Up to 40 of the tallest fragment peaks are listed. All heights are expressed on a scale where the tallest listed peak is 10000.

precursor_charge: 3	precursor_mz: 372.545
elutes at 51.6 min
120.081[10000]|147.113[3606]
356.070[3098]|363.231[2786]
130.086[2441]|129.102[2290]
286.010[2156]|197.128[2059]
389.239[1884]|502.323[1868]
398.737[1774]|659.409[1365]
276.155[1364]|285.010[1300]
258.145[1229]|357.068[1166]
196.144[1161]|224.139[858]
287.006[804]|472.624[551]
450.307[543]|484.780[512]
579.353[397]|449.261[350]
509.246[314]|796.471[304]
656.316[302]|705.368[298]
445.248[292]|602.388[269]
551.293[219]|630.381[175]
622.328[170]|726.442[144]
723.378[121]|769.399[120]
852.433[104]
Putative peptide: FATHGAALTVK, very strong
Modifications: none | Theoretical neutral mass: 1114.6135 Da | Share of listed intensity explained: 48% | Protein: Paraspeckle component 1 (PSPC1, Q8WXF1) | Taxon: Homo sapiens
Peak annotations: [(147.113, "y1"), (602.388, "y6"), (659.409, "y7"), (796.471, "y8"), (398.737, "y8²⁺"), (449.261, "y9²⁺"), (484.780, "y10²⁺"), (656.316, "b7"), (769.399, "b8"), (129.102, "y1-H2O"), (130.086, "y1-NH3"), (852.433, "b9-H2O"), (120.081, "imm(F)")]

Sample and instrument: Biological source: Homo sapiens. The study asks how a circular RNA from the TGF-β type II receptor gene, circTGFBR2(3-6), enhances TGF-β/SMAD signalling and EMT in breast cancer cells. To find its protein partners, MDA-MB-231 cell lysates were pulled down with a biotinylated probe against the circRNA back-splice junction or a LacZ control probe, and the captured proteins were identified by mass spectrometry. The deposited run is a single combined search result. Enzyme: trypsin. The instrument in this experiment was Orbitrap Exploris 480; ions were fragmented by HCD.